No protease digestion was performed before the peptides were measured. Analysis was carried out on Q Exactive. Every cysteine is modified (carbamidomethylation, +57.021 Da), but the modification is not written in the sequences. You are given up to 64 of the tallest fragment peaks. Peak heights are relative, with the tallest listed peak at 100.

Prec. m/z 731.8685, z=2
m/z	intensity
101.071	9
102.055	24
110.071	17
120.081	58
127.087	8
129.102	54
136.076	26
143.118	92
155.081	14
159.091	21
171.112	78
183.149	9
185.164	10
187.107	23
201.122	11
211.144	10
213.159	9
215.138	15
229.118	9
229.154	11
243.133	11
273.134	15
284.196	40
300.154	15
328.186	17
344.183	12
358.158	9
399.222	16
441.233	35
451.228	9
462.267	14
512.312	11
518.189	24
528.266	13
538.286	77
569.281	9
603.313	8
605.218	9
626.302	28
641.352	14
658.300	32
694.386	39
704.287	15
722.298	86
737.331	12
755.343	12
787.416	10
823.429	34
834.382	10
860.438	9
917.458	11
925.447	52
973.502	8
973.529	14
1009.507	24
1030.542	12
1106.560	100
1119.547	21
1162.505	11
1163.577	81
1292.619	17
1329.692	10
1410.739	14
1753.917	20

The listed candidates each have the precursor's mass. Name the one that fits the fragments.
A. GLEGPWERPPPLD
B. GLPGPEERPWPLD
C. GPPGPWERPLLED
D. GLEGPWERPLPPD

Answer: A
How many b and y ions match? 14 for A, 5 for B, 2 for C and 12 for D.

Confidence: 99%
Peak identities: y(3) = 344.18, y(4) = 441.23, y(5) = 538.29, y(6) = 694.39, y(7) = 823.43, y(8) = 1009.51, y(9) = 1106.56, y(10) = 1163.58, y(11) = 1292.62, b(2) = 171.11, b(3) = 300.15, b(8) = 925.45, b(10) = 1119.55, b(12) = 1329.69, y(2)-H2O = 229.12, a(2) = 143.12, internal-GP-CO = 127.09, internal-GP = 155.08, internal-PL-CO = 183.15, internal-PL = 211.14, internal-LE-CO = 215.14, internal-LE = 243.13, internal-PWER = 569.28, immonium E = 102.06, immonium W = 159.09